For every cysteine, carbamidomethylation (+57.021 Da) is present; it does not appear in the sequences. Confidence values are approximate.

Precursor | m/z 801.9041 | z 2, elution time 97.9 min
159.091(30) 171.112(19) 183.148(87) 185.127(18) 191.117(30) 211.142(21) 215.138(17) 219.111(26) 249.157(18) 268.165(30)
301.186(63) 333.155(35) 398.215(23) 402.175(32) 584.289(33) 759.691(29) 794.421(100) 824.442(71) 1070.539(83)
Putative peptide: FANSIFEPIWNHK (confidence 0.99)
Molecular formula: C77H107N19O19
Mass error: -3.4 ppm
Share of listed intensity explained: 65%
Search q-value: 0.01
Precursor neutral mass: 1601.794 Da
Residues whose order the peaks leave open: F1-A2, S4-I5, F6-E7, P8-I9, N11-K13
Marked peaks: immonium W at 159.091; internal PI-CO at 183.148; a2 at 191.117; internal PI at 211.142; b2 at 219.111; b3 at 333.155; y3 at 398.215; b4-H2O at 402.175; y4 at 584.289; y6 at 794.421; y8 at 1070.539

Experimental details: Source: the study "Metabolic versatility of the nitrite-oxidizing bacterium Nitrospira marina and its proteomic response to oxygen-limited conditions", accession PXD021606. The origin of the sample is Nitrospira marina Nb-295. Conditions of this sample: strain: Nb-295; material: cells. Protease: trypsin. The mass spectrometer was Q Exactive.